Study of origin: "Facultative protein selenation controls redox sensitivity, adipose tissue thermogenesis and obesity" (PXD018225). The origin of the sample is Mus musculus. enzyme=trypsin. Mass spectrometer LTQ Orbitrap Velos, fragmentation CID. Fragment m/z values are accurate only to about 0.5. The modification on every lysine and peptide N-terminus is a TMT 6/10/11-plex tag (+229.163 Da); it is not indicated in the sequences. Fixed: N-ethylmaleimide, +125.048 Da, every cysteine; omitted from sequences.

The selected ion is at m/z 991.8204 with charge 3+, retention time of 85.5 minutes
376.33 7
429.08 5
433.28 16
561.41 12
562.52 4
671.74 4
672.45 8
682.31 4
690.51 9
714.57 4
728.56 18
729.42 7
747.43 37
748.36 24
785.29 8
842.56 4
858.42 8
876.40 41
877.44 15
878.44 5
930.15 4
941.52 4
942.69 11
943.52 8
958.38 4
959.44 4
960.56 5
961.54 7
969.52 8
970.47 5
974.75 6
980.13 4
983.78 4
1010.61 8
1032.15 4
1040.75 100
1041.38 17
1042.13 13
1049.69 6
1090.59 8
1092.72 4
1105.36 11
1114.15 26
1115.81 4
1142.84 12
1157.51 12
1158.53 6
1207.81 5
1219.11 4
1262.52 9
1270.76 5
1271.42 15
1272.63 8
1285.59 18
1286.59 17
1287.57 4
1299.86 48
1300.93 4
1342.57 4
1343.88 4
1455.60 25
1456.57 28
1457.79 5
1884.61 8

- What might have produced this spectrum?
  - GYDYGPQFQGICEATLEGEQGK (confidence 0.99)

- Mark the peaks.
  y1 at 376.33, y2 at 433.28, y3 at 561.41, y3 isotope at 562.52, y4-H2O at 672.45, y4 at 690.51, b11^2+ at 728.56, y5 at 747.43, b5 at 785.29, b12^2+ at 842.56, y6-H2O at 858.42, y6 at 876.40, y6 isotope at 877.44, b14^2+ at 942.69, b7 at 1010.61, b16-H2O^2+ at 1040.75, b16^2+ at 1049.69, y8 at 1090.59, b17^2+ at 1114.15, b18^2+ at 1142.84, b8 at 1157.51, b8 isotope at 1158.53, y20^2+ or b20-H2O^2+ at 1262.52, b20^2+ at 1271.42, b9 at 1285.59, b9 isotope at 1286.59, b21^2+ at 1299.86, b10 at 1342.57, b11 at 1455.60, b11 isotope at 1456.57

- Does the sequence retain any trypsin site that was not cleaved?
  None.

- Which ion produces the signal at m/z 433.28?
  At m/z 433.28: y2, corresponding to the last 2 residues (GK), charge 1+.

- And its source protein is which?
  Fatty acid synthase (Fasn, P19096), residues 999 to 1020.

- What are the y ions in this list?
  y1, y2, y3, y4, y5, y6 and y8.